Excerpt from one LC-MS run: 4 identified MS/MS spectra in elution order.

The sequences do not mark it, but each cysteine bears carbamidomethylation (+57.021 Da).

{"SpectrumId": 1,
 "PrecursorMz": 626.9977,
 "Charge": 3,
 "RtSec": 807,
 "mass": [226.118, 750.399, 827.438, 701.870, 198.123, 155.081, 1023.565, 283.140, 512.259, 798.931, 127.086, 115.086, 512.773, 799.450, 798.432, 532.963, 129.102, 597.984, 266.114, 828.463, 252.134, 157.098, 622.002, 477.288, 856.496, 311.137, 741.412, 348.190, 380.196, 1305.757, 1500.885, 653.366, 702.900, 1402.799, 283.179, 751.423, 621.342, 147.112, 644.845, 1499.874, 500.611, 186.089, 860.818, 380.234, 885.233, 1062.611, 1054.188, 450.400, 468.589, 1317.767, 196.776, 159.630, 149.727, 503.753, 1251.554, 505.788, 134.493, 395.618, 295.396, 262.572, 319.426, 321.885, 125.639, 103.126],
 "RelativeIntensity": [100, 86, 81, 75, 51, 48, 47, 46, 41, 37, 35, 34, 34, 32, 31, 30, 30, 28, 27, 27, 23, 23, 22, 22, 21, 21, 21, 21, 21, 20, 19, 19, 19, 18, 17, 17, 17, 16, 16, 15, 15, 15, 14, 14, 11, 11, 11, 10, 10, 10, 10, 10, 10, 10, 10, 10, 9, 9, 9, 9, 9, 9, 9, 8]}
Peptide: PQGPPPPGKPQGPPAQGGSK
How sure: probable
Close rivals: none in contention
Mods: none
Protein's organism: Homo sapiens
Residues the ladder does not order: P1-Q2, P6-K9, P10-Q16, G17-S19
Explained peaks: 127.09 is internal GP-CO | 129.10 is y1-H2O+ | 147.11 is y1+ | 155.08 is internal GP | 198.12 is a2+ | 226.12 is b2+ | 252.13 is internal GPP | 266.11 is b3-NH3+ | 283.14 is b3+ | 348.19 is y4+ | 380.20 is b4+ | 503.75 is y11-NH3++ | 512.26 is y11++ | 644.85 is y14-NH3++ | 701.87 is y15++ | 750.40 is y16++ | 798.93 is y17++ | 827.44 is y18++

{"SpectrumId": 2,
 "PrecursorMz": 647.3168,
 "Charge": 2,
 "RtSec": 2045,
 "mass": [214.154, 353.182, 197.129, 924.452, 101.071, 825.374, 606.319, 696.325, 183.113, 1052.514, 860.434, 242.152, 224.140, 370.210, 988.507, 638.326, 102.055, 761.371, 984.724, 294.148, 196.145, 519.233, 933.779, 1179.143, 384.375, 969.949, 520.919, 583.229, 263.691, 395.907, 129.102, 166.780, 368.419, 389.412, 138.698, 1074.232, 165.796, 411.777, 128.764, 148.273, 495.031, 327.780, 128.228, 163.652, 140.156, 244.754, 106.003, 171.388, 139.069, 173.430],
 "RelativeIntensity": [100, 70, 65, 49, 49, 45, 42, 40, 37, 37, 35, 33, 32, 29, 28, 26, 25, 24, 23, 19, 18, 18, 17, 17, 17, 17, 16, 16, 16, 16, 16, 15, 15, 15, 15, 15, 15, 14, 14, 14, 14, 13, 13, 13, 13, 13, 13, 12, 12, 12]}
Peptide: QLQVELCEM(ox)K
How sure: probable
Close rivals: none in contention
Mods: oxidation on M9
Protein's organism: Homo sapiens
Residues the ladder does not order: Q1-L2, V4-L6, C7-E8, M9-K10
Explained peaks: 101.07 is a1+ | 102.06 is immonium E | 129.10 is y1-H2O+ | 214.15 is a2+ | 224.14 is b2-H2O+ | 242.15 is b2+ | 294.15 is y2+ | 353.18 is b3-NH3+ | 370.21 is b3+ | 583.23 is y4+

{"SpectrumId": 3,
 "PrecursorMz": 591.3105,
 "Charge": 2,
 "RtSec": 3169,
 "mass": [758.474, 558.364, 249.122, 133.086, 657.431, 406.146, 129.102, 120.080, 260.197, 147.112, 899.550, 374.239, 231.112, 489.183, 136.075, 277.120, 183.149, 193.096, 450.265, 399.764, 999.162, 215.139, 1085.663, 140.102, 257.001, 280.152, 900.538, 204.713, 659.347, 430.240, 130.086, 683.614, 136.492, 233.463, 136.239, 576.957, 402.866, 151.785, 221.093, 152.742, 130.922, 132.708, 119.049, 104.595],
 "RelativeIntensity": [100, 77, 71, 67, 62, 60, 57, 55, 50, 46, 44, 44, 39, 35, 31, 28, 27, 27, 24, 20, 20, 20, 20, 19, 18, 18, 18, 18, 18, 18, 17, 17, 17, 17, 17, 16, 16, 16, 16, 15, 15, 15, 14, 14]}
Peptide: EFM(ox)TVLANLK
How sure: probable
Close rivals: none in contention
Mods: oxidation on M3
Protein's organism: Homo sapiens
Residues the ladder does not order: E1-F2, L6-A7
Explained peaks: 120.08 is immonium F | 129.10 is y1-H2O+ | 130.09 is y1-NH3+ | 147.11 is y1+ | 249.12 is a2+ | 260.20 is y2+ | 277.12 is b2+ | 374.24 is y3+ | 406.15 is b3-H2O+ | 558.36 is y5+ | 657.43 is y6+ | 758.47 is y7+

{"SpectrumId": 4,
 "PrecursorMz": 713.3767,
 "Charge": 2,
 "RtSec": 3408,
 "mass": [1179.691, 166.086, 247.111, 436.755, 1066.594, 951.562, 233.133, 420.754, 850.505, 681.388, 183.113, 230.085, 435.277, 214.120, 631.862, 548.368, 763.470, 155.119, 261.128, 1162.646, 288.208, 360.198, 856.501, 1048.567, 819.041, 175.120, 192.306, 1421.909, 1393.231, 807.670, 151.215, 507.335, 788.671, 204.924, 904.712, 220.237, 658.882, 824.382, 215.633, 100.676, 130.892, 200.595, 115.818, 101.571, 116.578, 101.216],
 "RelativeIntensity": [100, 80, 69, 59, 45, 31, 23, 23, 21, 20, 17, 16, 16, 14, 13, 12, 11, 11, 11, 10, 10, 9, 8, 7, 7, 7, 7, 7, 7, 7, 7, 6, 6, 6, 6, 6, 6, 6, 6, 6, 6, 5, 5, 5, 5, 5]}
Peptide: VM(ox)LDTSNTLFLR
How sure: probable
Close rivals: none in contention
Mods: oxidation on M2
Protein's organism: Homo sapiens
Residues the ladder does not order: V1-M2, D4-T8
Explained peaks: 175.12 is y1+ | 183.11 is b2-CH4SO+ | 247.11 is b2+ | 288.21 is y2+ | 360.20 is b3+ | 435.28 is y3+ | 548.37 is y4+ | 1048.57 is y9-H2O+

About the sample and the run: Sample organism: Homo sapiens. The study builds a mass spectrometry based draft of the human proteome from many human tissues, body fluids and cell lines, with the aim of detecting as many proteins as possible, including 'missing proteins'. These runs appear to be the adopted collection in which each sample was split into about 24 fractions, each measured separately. The protease used was trypsin. Fragmentation was done with HCD.